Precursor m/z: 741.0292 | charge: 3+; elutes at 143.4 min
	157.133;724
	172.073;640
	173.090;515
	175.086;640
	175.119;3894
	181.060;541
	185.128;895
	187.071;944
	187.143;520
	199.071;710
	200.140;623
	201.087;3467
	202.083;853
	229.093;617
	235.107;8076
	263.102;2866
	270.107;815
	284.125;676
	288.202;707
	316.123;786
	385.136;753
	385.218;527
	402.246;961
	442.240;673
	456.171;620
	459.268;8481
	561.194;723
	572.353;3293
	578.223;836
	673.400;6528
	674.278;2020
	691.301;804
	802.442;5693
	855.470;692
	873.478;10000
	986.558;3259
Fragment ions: 175.119: y1 | 288.202: y2 | 402.246: y3 | 459.268: y4 | 572.353: y5 | 673.400: y6 | 802.442: y7 | 873.478: y8 | 986.558: y9 | 263.102: b2 | 578.223: b5 | 691.301: b6 | 385.218: y3-NH3 | 442.240: y4-NH3 | 855.470: y8-H2O | 561.194: b5-NH3 | 674.278: b6-NH3 | 235.107: a2 | 157.133: int. IA-CO | 172.073: int. GN | 173.090: int. AE-CO | 185.128: int. IA | 187.071: int. AD | 201.087: int. AE | 202.083: int. SN | 229.093: int. NN | 316.123: int. SNN
Candidate: DFSNNIADAESAIAETIGNLR
Probability: 99%
Mods: none; Molecular formula: C93H149N27O36; Calculated monoisotopic mass: 2220.0659 Da; Explained intensity: 92%; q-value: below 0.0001; Precursor neutral mass: 2220.066 Da; Residues whose order the peaks leave open: D1-F2, S3-N5, A7-A12

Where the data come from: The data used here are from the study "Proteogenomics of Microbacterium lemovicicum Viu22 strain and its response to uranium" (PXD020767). Sample organism: Microbacterium sp. LEw-1055. Sample conditions: strain: Viu22. The enzyme used for digestion was trypsin. The instrument in this experiment was Q Exactive HF.